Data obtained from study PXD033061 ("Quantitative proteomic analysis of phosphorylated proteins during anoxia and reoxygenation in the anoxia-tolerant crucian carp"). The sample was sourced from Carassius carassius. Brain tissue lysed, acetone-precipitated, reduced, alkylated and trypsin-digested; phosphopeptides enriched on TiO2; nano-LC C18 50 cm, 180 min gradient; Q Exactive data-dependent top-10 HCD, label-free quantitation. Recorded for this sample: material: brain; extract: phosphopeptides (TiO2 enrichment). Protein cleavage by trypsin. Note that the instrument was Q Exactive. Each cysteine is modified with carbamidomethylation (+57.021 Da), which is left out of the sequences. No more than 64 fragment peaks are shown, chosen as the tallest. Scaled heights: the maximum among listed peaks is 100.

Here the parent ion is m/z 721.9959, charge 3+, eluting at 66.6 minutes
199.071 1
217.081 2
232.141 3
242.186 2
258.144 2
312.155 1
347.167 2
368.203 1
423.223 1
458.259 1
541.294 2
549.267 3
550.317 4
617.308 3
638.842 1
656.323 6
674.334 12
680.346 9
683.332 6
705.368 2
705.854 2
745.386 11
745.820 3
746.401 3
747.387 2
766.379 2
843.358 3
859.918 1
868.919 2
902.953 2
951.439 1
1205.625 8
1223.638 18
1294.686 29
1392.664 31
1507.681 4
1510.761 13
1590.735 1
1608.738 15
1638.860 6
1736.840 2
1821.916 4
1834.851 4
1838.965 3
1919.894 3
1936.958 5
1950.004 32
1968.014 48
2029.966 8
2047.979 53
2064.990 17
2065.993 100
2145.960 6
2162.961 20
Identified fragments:
m/z 423.223: y3 +FEK
m/z 843.358: y7
m/z 745.820: y12^2+
m/z 217.081: b2 +ES
m/z 458.259: b4 +LK
m/z 674.334: b6 +TD
m/z 258.144: y2-H2O
m/z 549.267: y5-H3PO4
m/z 745.386: y7-H3PO4
m/z 1392.664: y12-H3PO4
m/z 1507.681: y13-H3PO4
m/z 1608.738: y14-H3PO4
m/z 1736.840: y15-H3PO4
m/z 868.919: y15-H3PO4^2+
m/z 1936.958: y17-H3PO4
m/z 199.071: b2-H2O
m/z 312.155: b3-H2O
m/z 541.294: b5-H2O
m/z 656.323: b6-H2O
m/z 1223.638: b11-H3PO4
m/z 1919.894: b17-H3PO4
m/z 368.203: internal PNR
Shortlist:
* ESLKTDPNRLS[Phospho]PVGS[Phospho]FEK, 0.99
Mods: phosphorylation on S11 and phosphorylation on S15; Elemental formula: C87H144N24O36P2; Matched intensity: 25%; Bonds covered: 5 of 17; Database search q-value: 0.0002